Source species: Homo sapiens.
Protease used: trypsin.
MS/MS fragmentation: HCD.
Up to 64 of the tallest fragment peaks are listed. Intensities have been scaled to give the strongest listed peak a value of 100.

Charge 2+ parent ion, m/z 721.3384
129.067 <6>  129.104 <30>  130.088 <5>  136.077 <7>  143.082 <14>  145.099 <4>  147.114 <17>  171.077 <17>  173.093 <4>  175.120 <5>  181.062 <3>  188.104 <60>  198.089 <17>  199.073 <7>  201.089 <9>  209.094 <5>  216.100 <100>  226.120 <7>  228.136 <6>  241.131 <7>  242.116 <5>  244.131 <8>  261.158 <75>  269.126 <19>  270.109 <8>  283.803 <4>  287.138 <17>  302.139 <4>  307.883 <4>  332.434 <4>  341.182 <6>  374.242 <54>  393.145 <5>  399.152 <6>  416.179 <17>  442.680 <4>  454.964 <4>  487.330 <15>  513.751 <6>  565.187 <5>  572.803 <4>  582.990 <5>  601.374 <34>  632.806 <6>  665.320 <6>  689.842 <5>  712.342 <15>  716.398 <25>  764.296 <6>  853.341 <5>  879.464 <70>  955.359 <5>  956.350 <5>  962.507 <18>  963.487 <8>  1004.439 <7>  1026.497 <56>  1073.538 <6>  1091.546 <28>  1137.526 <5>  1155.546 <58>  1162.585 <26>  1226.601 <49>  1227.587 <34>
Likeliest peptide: NTAEM[Oxidation]YDNILNK
Certainty: near certain
Next best: -
Modified residues: oxidation on M5
Monoisotopic mass: 1440.6555 Da
Precursor mass error: +4.7 ppm
Cleavages seen: 10 of 11
Protein match: Serine/threonine-protein kinase Sgk1 (SGK1, O00141)
Protein positions: 301-312
Observed mass: 1440.662 Da
Residues whose order the peaks leave open: N1-T2
Fragment annotation:
129.067 <6>(n/a)  129.104 <30>(y1-H2O)  130.088 <5>(y1-NH3)  136.077 <7>(Imm-Y)  143.082 <14>(n/a)  145.099 <4>(TA-CO internal)  147.114 <17>(y1)  171.077 <17>(n/a)  173.093 <4>(TA internal)  175.120 <5>(n/a)  181.062 <3>(n/a)  188.104 <60>(a2)  198.089 <17>(b2-H2O)  199.073 <7>(b2-NH3)  201.089 <9>(AE internal)  209.094 <5>(n/a)  216.100 <100>(b2)  226.120 <7>(n/a)  228.136 <6>(NI internal)  241.131 <7>(n/a)  242.116 <5>(n/a)  244.131 <8>(y2-NH3)  261.158 <75>(y2)  269.126 <19>(b3-H2O)  270.109 <8>(b3-NH3)  283.803 <4>(n/a)  287.138 <17>(b3)  302.139 <4>(TAE internal)  307.883 <4>(n/a)  332.434 <4>(n/a)  341.182 <6>(n/a)  374.242 <54>(y3)  393.145 <5>(YDN internal)  399.152 <6>(b4-NH3)  416.179 <17>(b4)  442.680 <4>(n/a)  454.964 <4>(n/a)  487.330 <15>(y4)  513.751 <6>(y8^2)  565.187 <5>(n/a)  572.803 <4>(n/a)  582.990 <5>(n/a)  601.374 <34>(y5)  632.806 <6>(n/a)  665.320 <6>(n/a)  689.842 <5>(n/a)  712.342 <15>(p-H2O^2)  716.398 <25>(y6)  764.296 <6>(n/a)  853.341 <5>(n/a)  879.464 <70>(y7)  955.359 <5>(b8)  956.350 <5>(n/a)  962.507 <18>(y8-CH4SO)  963.487 <8>(n/a)  1004.439 <7>(b9-CH4SO)  1026.497 <56>(y8)  1073.538 <6>(n/a)  1091.546 <28>(y9-CH4SO)  1137.526 <5>(y9-H2O)  1155.546 <58>(y9)  1162.585 <26>(y10-CH4SO)  1226.601 <49>(n/a)  1227.587 <34>(n/a)